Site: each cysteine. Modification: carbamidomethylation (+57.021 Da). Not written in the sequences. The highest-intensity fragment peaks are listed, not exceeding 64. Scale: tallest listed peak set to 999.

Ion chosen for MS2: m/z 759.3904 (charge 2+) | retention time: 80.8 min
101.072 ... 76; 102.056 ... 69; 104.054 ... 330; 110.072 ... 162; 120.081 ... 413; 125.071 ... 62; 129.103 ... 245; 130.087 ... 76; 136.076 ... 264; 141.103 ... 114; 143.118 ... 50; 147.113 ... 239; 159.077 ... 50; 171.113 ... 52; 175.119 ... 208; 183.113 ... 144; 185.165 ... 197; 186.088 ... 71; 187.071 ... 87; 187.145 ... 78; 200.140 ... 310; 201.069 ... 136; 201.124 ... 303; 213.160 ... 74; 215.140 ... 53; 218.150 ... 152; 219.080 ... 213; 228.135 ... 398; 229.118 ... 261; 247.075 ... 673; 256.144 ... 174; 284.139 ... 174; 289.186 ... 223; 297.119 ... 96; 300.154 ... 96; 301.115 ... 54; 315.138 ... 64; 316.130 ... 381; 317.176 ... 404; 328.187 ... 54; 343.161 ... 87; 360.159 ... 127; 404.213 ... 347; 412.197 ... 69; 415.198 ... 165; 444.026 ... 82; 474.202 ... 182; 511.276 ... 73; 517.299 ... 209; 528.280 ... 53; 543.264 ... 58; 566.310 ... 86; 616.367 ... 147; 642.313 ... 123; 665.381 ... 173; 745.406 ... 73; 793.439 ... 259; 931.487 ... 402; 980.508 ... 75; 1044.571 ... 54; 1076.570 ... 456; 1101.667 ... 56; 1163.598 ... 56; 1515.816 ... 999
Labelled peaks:
102.06  imm E
104.05  imm M
129.10  y1-H2O
130.09  y1-NH3
147.11  y1
200.14  y2-H2O
201.12  y2-NH3
218.15  y2
219.08  a2
247.08  b2
289.19  y3
300.15  internal IDA
328.19  internal VID
343.16  internal DIN
360.16  b3
404.21  y4
415.20  internal WEV
474.20  b4
517.30  y5
528.28  internal IWEV
616.37  y6
745.41  y7
931.49  y8
1044.57  y9
Leading candidate: MDINIWEVIDAAK
Posterior probability: 99%
Other candidates: none close
Monoisotopic mass: 1516.7596 Da
Measured neutral mass: 1516.766 Da
Order not shown by the fragments: M1-D2

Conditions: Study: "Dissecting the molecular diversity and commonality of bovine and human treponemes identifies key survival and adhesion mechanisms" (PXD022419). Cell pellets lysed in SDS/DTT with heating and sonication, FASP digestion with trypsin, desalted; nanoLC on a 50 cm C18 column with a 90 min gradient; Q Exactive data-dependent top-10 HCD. Conditions of this sample: material: cell pellet. The digest was prepared with trypsin. The instrument in this experiment was Q Exactive.